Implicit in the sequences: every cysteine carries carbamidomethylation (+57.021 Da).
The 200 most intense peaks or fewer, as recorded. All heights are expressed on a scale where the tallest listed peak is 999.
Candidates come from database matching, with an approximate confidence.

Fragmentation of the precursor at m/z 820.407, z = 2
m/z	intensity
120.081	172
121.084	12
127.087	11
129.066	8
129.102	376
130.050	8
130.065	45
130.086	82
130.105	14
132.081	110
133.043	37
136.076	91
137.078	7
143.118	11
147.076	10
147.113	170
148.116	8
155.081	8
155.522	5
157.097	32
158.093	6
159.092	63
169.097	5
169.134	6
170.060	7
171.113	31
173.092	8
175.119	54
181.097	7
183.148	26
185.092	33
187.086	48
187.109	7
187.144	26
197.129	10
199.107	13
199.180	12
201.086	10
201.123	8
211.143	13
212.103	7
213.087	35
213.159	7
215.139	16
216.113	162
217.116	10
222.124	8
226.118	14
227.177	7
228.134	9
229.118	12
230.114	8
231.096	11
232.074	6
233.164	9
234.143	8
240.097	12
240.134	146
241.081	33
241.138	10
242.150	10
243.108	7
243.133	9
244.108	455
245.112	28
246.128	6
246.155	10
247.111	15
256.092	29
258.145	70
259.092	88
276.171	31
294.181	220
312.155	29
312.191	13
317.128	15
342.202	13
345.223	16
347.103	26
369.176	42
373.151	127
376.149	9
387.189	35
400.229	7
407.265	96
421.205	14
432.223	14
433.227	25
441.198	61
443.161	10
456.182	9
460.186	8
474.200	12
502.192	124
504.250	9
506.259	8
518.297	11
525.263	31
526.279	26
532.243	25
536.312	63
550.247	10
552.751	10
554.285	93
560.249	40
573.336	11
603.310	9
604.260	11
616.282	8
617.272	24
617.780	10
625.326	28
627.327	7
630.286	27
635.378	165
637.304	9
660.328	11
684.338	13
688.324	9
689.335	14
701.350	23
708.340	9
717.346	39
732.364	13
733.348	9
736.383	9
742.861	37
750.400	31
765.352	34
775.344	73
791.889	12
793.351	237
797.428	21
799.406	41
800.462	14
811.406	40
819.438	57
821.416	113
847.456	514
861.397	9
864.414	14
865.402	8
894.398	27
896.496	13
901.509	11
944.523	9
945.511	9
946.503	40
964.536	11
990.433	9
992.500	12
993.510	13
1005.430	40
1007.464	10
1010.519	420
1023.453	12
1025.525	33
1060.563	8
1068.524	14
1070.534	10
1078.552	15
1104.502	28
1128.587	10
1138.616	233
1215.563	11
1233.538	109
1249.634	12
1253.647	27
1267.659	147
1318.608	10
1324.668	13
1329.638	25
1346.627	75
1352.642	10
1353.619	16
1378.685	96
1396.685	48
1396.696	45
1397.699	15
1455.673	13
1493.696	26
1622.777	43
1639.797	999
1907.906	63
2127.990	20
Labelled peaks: y1 147.11 | y2 294.18 | y3 407.27 | y4 536.31 | y5 635.38 | y6 750.40 | y7 847.46 | y8 1010.52 | y9 1138.62 | y10 1267.66 | y11 1396.70 | y12^2 791.89 | b2 244.11 | b3 373.15 | b4 502.19 | b5 630.29 | b6 793.35 | b8 1005.43 | b9 1104.50 | b9^2 552.75 | b10 1233.54 | b10^2 617.27 | b11 1346.63 | b12 1493.70 | y1-H2O 129.10 | y1-NH3 130.09 | y2-H2O 276.17 | y4-H2O 518.30 | y8-H2O 992.50 | y10-H2O^2 625.33 | y11-H2O 1378.69 | b6-H2O 775.34 | a2 216.11 | a4 474.20 | a6 765.35 | parent-H2O^2 811.41 | parent 1639.80 | int(PD-CO) 185.09 | int(VE-CO) 201.12 | int(PD) 213.09 | int(EL-CO) 215.14 | int(VE) 229.12 | int(EE-CO) 231.10 | int(EK-H2O) 240.13 | int(EE-H2O) 241.08 | int(EL) 243.13 | int(EK) 258.15 | int(EE) 259.09 | int(PDV) 312.16 | int(VEL) 342.20 | int(EEK-H2O) 369.18 | int(YPD) 376.15 | int(EEK) 387.19 | int(EKY) 421.21 | int(PDVE) 441.20 | int(EEKY) 550.25 | int(PDVEL) 554.29 | int(PDVELF) 701.35 | F immonium 120.08 | Y immonium 136.08 | W immonium 159.09 | F immonium 13C 121.08 | Y immonium 13C 137.08 | y1 13C 148.12 | a2 13C 217.12 | int(EK-H2O) 13C 241.14 | b2 13C 245.11 | y8-H2O 13C 993.51 | y11 13C 1397.70
Ranking:
  GWEEKYPDVELFK	99%
PTMs: none
Calculated monoisotopic mass: 1638.7930 Da
Cleavages seen: 12 of 12
Source protein: 3-hydroxyacyl-CoA dehydrogenase (NEMVEDRAFT_v1g200530, A7RQC1)
Residues: 292-304
Taxon: Nematostella vectensis
Order not shown by the fragments: none

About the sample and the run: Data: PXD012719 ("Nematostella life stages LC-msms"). Sample origin: Nematostella vectensis. Digestion: trypsin. The mass spectrometer used for acquisition was Q Exactive. Peaks come from MaxQuant's processed lists, in which most multiply charged fragments are given as 1+.